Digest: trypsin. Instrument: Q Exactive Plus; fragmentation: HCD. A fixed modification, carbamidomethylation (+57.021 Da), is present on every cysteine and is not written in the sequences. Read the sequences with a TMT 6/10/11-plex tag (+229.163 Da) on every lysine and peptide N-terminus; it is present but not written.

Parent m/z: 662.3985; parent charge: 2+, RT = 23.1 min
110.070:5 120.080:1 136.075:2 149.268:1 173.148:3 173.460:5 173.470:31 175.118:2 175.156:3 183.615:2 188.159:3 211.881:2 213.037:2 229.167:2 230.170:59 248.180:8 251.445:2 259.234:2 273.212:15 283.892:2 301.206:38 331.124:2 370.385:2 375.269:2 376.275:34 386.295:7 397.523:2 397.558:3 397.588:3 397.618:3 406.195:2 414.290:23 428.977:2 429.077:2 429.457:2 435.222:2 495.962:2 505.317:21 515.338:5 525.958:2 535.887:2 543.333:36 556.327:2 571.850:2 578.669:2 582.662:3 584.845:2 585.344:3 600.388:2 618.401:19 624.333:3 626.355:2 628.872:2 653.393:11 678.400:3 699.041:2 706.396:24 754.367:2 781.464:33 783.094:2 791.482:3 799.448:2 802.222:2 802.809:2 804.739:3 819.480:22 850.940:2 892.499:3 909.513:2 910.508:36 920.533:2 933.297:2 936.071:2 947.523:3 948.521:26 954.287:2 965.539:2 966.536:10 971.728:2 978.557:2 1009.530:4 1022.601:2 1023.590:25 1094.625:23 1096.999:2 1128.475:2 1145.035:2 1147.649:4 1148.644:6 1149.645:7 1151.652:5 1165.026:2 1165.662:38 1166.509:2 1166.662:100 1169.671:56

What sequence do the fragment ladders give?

Given a precursor m/z of 662.3985 and a charge of 2+, the neutral mass equals 1322.782 Da.

y fragments, read from the C-terminus, starting with one water and one proton (19.018):
y1 376.275: +357.257 = K(+229.16)
y2 505.317: +129.042 = E
y3 618.401: +113.084 = L/I
y4 781.464: +163.063 = Y
y5 910.508: +129.044 = E
y6 1023.590: +113.082 = L/I
How far from the last y ion to MH+? 300.20 = A with the terminal +229.16

Take a proton (1.007) as the start and read the b series from the N-terminus:
b1 301.206: +300.199 = A with the terminal +229.16
b2 414.290: +113.084 = L/I
b3 543.333: +129.043 = E
b4 706.396: +163.063 = Y
b5 819.480: +113.084 = L/I
b6 948.521: +129.041 = E
From the last b ion to the whole peptide (MH+, less water): 357.26 = K(+229.16)

The match is AIEYLEK (calculated mass 1322.785 Da). The masses do not tell L from I, so that choice is not read from the ladders.

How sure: very strong, 99%
Interpreted peaks: imm(Y) at 136.075; cleaved tag at 230.170; a1 at 273.212; b1 at 301.206; y1 at 376.275; a2 at 386.295; int. IEY at 406.195; b2 at 414.290; y2 at 505.317; a3 at 515.338; b3 at 543.333; y3-H2O at 600.388; y3 at 618.401; p-H2O++ at 653.393; a4 at 678.400; b4 at 706.396; y4 at 781.464; a5 at 791.482; b5 at 819.480; y5-H2O at 892.499; y5 at 910.508; a6 at 920.533; b6 at 948.521; y6 at 1023.590